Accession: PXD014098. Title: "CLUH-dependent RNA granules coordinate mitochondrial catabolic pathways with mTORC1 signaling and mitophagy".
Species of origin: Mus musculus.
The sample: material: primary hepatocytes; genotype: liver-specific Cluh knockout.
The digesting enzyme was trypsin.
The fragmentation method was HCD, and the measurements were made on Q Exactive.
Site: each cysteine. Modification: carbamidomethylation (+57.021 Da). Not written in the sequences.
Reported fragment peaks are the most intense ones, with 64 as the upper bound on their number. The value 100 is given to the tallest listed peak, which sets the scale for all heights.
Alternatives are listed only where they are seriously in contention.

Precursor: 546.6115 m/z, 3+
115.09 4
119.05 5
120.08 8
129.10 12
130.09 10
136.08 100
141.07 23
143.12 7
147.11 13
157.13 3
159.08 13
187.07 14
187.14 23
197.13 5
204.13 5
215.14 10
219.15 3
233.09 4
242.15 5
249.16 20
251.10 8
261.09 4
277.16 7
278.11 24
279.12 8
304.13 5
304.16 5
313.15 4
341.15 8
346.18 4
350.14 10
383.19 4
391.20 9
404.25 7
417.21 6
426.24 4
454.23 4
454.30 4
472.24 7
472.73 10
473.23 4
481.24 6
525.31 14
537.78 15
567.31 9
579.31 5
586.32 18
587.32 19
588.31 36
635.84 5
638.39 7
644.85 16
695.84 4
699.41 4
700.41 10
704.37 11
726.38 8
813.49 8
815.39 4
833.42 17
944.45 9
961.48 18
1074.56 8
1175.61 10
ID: ADYLTLQEHYGSLK (confidence 99%)
Mods: none
Share of listed intensity explained: 64%
Cleavages seen: 10 of 13
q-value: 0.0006
Protein's organism: Mus musculus
Neutral mass: 1636.813 Da
Termini: one end was not made by the enzyme
Stretches of unproven order: A1-D2, G11-L13
Assigned peaks:
115.09 4 ?
119.05 5 ?
120.08 8 ?
129.10 12 y(1)-H2O
130.09 10 y(1)-NH3
136.08 100 imm Y
141.07 23 ?
143.12 7 ?
147.11 13 y(1)
157.13 3 ?
159.08 13 a(2)
187.07 14 b(2)
187.14 23 int(LT-CO)
197.13 5 int(LT-H2O)
204.13 5 ?
215.14 10 int(LT)
219.15 3 ?
233.09 4 ?
242.15 5 int(LQ)
249.16 20 int(YL-CO)
251.10 8 ?
261.09 4 ?
277.16 7 int(YL)
278.11 24 ?
279.12 8 ?
304.13 5 ?
304.16 5 ?
313.15 4 ?
341.15 8 ?
346.18 4 ?
350.14 10 b(3)
383.19 4 ?
391.20 9 ?
404.25 7 y(4)
417.21 6 y(7)(2+)
426.24 4 ?
454.23 4 ?
454.30 4 ?
472.24 7 y(8)-H2O(2+)
472.73 10 y(8)-NH3(2+)
473.23 4 ?
481.24 6 y(8)(2+)
525.31 14 ?
537.78 15 y(9)(2+)
567.31 9 y(5)
579.31 5 y(10)-H2O(2+)
586.32 18 ?
587.32 19 ?
588.31 36 y(10)(2+)
635.84 5 y(11)-H2O(2+)
638.39 7 ?
644.85 16 y(11)(2+)
695.84 4 ?
699.41 4 ?
700.41 10 ?
704.37 11 y(6)
726.38 8 y(12)(2+)
813.49 8 ?
815.39 4 ?
833.42 17 y(7)
944.45 9 y(8)-NH3
961.48 18 y(8)
1074.56 8 y(9)
1175.61 10 y(10)